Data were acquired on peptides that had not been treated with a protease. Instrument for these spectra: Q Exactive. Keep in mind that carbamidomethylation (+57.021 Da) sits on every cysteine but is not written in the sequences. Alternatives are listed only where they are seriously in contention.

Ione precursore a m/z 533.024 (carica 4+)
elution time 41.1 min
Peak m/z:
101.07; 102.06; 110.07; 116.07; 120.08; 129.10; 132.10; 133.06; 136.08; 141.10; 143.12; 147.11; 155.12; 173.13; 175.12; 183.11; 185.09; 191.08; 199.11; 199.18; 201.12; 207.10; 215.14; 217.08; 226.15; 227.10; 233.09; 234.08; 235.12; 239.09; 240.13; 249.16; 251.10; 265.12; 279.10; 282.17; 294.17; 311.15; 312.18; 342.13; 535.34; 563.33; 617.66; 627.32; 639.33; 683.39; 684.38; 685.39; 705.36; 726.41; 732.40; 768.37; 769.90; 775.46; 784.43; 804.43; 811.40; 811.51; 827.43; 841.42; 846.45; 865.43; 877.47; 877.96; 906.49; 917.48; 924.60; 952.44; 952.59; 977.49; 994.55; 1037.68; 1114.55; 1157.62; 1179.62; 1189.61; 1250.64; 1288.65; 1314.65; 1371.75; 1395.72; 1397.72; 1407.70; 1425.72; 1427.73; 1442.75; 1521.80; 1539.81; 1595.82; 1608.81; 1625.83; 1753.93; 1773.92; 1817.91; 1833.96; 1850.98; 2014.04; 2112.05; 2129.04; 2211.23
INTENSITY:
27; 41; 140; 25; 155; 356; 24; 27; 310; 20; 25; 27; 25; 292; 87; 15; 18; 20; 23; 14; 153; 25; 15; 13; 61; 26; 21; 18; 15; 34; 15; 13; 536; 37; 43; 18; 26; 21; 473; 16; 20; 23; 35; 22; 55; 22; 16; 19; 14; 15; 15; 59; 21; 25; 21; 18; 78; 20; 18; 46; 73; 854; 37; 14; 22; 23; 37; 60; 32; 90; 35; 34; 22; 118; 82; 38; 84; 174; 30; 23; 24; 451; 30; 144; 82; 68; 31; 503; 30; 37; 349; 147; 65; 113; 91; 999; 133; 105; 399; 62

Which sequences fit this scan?
DYPKSLHMYANRLLDHR
Estimated confidence: 99%

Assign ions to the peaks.
* 110.07 = immonium H
* 136.08 = immonium Y
* 173.13 = internal SL-28
* 175.12 = y1
* 183.11 = internal SL-18
* 201.12 = internal SL
* 226.15 = internal PK
* 251.10 = a2
* 279.10 = b2
* 294.17 = y2-18
* 312.18 = y2
* 617.66 = y15^3+
* 769.90 = y12^2+
* 841.42 = b7
* 877.47 = y14^2+
* 906.49 = y7-17
* 917.48 = y15-17^2+
* 994.55 = y8
* 1157.62 = y9
* 1288.65 = y10
* 1407.70 = y11-18
* 1425.72 = y11
* 1608.81 = y13-17
* 1625.83 = y13
* 1753.93 = y14
* 1817.91 = b15
* 1833.96 = y15-17
* 1850.98 = y15
* 2014.04 = y16